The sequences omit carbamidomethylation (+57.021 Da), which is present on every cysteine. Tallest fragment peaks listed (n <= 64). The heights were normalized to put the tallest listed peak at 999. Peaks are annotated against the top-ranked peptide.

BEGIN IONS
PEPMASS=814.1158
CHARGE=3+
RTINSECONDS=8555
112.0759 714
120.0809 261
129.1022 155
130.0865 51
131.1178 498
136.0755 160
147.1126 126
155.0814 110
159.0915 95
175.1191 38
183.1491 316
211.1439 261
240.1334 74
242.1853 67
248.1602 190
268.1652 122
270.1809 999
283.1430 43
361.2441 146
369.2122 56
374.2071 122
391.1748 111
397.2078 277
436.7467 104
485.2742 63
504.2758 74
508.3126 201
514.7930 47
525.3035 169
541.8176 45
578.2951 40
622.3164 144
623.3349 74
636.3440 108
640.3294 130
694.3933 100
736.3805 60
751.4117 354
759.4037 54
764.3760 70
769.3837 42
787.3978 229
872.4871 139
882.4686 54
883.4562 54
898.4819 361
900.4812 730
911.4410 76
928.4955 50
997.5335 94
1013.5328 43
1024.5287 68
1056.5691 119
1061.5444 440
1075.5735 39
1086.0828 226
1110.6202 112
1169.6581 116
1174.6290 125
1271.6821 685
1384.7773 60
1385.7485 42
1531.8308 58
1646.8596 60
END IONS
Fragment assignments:
147.1126,y_1
248.1602,y_2
361.2441,y_3
508.3126,y_4
694.3933,y_5
751.4117,y_6
898.4819,y_7
1061.5444,y_8
1174.6290,y_9
1271.6821,y_10
636.3440,y_10^2
1384.7773,y_11
1531.8308,y_12
1646.8596,y_13
1086.0828,y_18^2
270.1809,b_2
1056.5691,b_9
1169.6581,b_10
129.1022,y_1-18
130.0865,y_1-17
242.1853,a_2
155.0814,int PG
183.1491,int LP-28
211.1439,int LP
268.1652,int PGL
374.2071,int PLY
391.1748,int FGW
397.2078,int PGLE
525.3035,int PGLEK
578.2951,int PLYFG
640.3294,int PGLEKD
764.3760,int PLYFGW
120.0809,imm(F)
136.0755,imm(Y)
159.0915,imm(W)
Leading candidate: LK(fo)PGLEKDFLPLYFGWFLTK
Probability: 80%
Alternatives: (fo)-LKPGLEKDFLPLYFGWFLTK (5%)
Positional isomers that this scan does not fully resolve.
Source protein: 2',3'-cyclic-nucleotide 3'-phosphodiesterase (Cnp, P16330)
Protein positions: 176-195
Protein's organism: Mus musculus
Neutral mass: 2439.326 Da

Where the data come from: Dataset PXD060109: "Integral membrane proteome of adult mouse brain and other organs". The specimen is from Mus musculus. Recorded for this sample: genotype: wild type; material: forebrain; extract: integral membrane fraction (carbonate-extracted); time: adult. Enzyme: trypsin.